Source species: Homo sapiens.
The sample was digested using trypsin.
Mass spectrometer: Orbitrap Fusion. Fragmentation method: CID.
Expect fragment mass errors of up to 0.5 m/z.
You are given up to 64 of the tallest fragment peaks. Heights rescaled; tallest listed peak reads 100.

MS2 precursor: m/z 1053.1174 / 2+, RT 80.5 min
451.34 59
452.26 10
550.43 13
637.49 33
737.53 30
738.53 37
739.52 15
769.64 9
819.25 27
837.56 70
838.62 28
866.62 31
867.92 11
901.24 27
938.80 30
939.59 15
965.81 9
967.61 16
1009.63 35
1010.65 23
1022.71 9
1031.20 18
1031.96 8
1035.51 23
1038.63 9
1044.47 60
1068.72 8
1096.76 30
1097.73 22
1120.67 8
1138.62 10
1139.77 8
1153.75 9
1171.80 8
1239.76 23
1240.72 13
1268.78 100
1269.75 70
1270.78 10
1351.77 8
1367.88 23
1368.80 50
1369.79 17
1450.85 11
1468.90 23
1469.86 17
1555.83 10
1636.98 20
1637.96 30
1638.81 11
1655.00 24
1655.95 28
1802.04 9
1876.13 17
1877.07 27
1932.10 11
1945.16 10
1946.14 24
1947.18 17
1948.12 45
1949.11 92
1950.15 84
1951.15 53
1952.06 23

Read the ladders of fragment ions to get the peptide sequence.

Precursor at m/z 1053.1174 and 2+, hence neutral mass 2104.220 Da.

y series, C-terminal residue first, counted from water plus a proton (19.018):
y1 451.34: +432.32 = K(+304.21)
y2 550.43: +99.09 = V
y3 637.49: +87.06 = S
y4 738.53: +101.04 = T
y5 837.56: +99.03 = V
y7 1009.63: +172.07 = perhaps A + T, or D + G (order unknown)
y8 1138.62: +128.99 = E
y9 1239.76: +101.14 = T
y10 1368.80: +129.04 = E
Last y ion to whole peptide (MH+): 736.43 = K(+304.21) with the terminal +304.21

b-ion series, N-terminus onward, starting at 1.007 (a proton):
b1 737.53: +736.52 = K(+304.21) with the terminal +304.21
b2 866.62: +129.09 = E
b3 967.61: +100.99 = T
b4 1096.76: +129.15 = E
b5 1153.75: +56.99 = G
b6 1268.78: +115.03 = D
b7 1367.88: +99.10 = V
b8 1468.90: +101.02 = T
b9 1555.83: +86.93 = S
b10 1655.00: +99.17 = V
Last b ion to whole peptide (MH+, less water): 432.22 = K(+304.21)

The matching peptide is [TMTpro]-K[TMTpro]ETEGDVTSVK[TMTpro]; 2104.220 Da is its calculated mass.

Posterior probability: 99%
Ions assigned: 451.34 is y1 | 452.26 is y1 13C | 550.43 is y2 | 637.49 is y3 | 737.53 is b1 | 738.53 is y4 | 739.52 is y4 13C | 837.56 is y5 | 866.62 is b2 | 967.61 is b3 | 1009.63 is y7 | 1010.65 is y7 13C | 1044.47 is precursor-H2O^2 | 1068.72 is a4 | 1096.76 is b4 | 1097.73 is b4 13C | 1120.67 is y8-H2O | 1138.62 is y8 | 1139.77 is y8 13C | 1153.75 is b5 | 1239.76 is y9 | 1240.72 is y9 13C | 1268.78 is b6 | 1269.75 is b6 13C | 1351.77 is y10-NH3 | 1367.88 is b7 | 1368.80 is y10 | 1369.79 is y10 13C | 1450.85 is b8-H2O | 1468.90 is b8 | 1469.86 is b8 13C | 1555.83 is b9 | 1636.98 is b10-H2O | 1637.96 is b10-NH3 | 1638.81 is b10-NH3 13C | 1655.00 is b10 | 1655.95 is b10 13C